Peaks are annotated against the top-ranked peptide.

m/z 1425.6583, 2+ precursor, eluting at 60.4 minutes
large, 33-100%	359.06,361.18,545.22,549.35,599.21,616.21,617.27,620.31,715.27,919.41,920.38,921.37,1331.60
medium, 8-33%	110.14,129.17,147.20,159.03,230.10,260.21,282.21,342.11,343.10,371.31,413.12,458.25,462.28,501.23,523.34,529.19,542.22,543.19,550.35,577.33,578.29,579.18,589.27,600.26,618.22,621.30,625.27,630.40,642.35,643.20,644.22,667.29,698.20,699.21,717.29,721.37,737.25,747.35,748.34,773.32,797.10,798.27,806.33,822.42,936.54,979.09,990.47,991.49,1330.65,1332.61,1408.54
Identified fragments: 110.14: H immonium | 147.20: y(1) | 159.03: W immonium | 230.10: b(2) | 260.21: y(2) | 342.11: b(3)-NH3 | 343.10: y(3)-H2O | 359.06: b(3) | 361.18: y(3) | 462.28: y(4) | 545.22: b(4) | 549.35: y(5) | 599.21: b(5)-NH3 | 600.26: b(5)-NH3+i | 616.21: b(5) | 617.27: b(5)+i | 620.31: y(6) | 621.30: y(6)+i | 698.20: b(6)-NH3 | 715.27: b(6) | 721.37: y(7) | 822.42: y(8) | 919.41: y(9) | 936.54: y(19)^2 | 990.47: y(10) | 991.49: y(10)+i | 1330.65: y(14)
Suggested sequence: DNEWAVYTHDSSDPAATAPTTASTTLK
Certainty: very high, 99%
Modifications: none; Mass error: +1.0 ppm; Matched intensity: 51%; Order taken from the database: D1-N2, Y7-T8, H9-D13, P14-T17

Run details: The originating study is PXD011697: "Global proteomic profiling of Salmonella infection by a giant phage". Material from Salmonella phage SPN3US was analysed. Recorded for this sample: material: cells; medium: M9CA medium with glucose. Protein cleavage by trypsin. Tandem mass spectra were obtained on Orbitrap Fusion Lumos. Fragments were measured at unit resolution, so match them within 0.5 m/z.